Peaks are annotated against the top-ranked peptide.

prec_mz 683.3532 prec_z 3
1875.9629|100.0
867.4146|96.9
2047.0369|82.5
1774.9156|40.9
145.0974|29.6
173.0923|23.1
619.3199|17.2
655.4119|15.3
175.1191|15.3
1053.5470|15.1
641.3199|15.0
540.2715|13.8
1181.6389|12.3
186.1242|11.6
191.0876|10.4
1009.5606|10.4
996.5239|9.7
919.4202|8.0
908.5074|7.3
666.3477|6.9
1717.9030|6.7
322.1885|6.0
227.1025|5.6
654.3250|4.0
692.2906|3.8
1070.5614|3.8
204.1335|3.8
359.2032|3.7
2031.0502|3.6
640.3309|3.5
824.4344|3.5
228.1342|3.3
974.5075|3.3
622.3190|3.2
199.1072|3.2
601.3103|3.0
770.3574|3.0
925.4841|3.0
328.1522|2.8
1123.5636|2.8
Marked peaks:
- 175.1191: y1 +R
- 540.2715: y4 +PMH
- 641.3199: y5 +T
- 770.3574: y6 +E
- 867.4146: y7 +P
- 1123.5636: y10 +AGK
- 1717.9030: y16
- 1774.9156: y17 +G
- 1875.9629: y18 +T
- 173.0923: b2 +TA
- 601.3103: b7
- 925.4841: b10 +PQV
- 996.5239: b11 +A
- 1053.5470: b12 +G
- 1181.6389: b13 +K
- 145.0974: a2
- 186.1242: internal-GK
- 199.1072: internal-TP
- 227.1025: internal-PE
- 228.1342: internal-QV
- 328.1522: internal-PET
Likeliest peptide: TATGGGRPQVAGKPETPMHR
Est. probability: 99%
Modified residues: none | Formula: C85H142N30O27S | Monoisotopic mass: 2047.0381 Da | Mass error: -0.2 ppm | Explained intensity: 68% | Cleavages seen: 12 of 19 | Measured neutral mass: 2047.038 Da | Order not shown by the fragments: T1-A2, G5-R7, P8-V10, P17-H19

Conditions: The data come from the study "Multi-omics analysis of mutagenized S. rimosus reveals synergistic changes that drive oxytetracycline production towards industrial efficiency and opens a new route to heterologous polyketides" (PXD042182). Sample species: Streptomyces rimosus subsp. rimosus. The sample: material: cells. Enzyme: trypsin. Instrument used: Q Exactive HF. These are deconvoluted peaks, so an ion of higher charge, the precursor included, can appear at its 1+ m/z.